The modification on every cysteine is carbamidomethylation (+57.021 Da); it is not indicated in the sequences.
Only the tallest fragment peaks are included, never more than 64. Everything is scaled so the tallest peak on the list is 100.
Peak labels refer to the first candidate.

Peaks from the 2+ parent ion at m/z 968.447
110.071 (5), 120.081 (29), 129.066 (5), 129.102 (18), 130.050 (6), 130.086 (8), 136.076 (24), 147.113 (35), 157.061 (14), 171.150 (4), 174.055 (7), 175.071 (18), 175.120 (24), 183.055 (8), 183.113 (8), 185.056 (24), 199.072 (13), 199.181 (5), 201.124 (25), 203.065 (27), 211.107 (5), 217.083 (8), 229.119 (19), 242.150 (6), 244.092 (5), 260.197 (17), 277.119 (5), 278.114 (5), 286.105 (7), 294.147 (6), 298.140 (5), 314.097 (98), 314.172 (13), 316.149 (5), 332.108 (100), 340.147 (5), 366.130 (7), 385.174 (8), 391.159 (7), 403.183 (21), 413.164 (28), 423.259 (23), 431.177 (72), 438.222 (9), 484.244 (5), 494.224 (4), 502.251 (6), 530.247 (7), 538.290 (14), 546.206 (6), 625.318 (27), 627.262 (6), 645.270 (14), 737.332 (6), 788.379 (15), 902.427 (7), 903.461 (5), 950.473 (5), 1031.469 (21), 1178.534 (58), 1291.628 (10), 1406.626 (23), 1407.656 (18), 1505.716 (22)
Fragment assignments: 147.113: y1 +K; 260.197: y2 +L; 423.259: y3 +Y; 538.290: y4 +D; 625.318: y5 +S; 788.379: y6 +Y; 902.427: y7 +N; 1031.469: y8 +E; 1178.534: y9 +F; 1291.628: y10 +I; 1406.626: y11 +D; 1505.716: y12 +V; 203.065: b2 +N(+0.98)S; 332.108: b3 +E; 431.177: b4 +V; 530.247: b5 +V; 645.270: b6 +D; 129.102: y1-H2O; 130.086: y1-NH3; 185.056: b2-H2O; 314.097: b3-H2O; 413.164: b4-H2O; 627.262: b6-H2O; 175.071: a2; 403.183: a4; 502.251: a5; 199.072: SE-H2O internal; 201.124: EV-CO internal; 211.107: EV-H2O internal; 217.083: SE internal; 229.119: EV internal; 244.092: EN internal; 277.119: FE internal; 278.114: NY internal; 298.140: SEV-H2O internal; 314.172: VVD internal; 316.149: SEV internal; 366.130: YSD internal; 391.159: FEN internal; 120.081: immonium F; 136.076: immonium Y
Ranked matches:
* N(+0.98)SEVVDIFENYSDYLK 0.99
Chemical formula: C87H126N18O32 | Bonds covered: 14 of 15 | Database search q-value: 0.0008 | Stretches of unproven order: N1-S2

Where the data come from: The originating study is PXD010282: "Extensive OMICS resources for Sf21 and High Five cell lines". The study's record names Spodoptera frugiperda and Trichoplusia ni. Conditions of this sample: strain: Sf21; material: cells; extract: tryptic peptides, high pH reversed-phase prefractionated; method: MaxQuant Andromeda peak list, HCD FTMS. Protease for the digest: trypsin. Note that fragments of known charge are reported as if singly charged.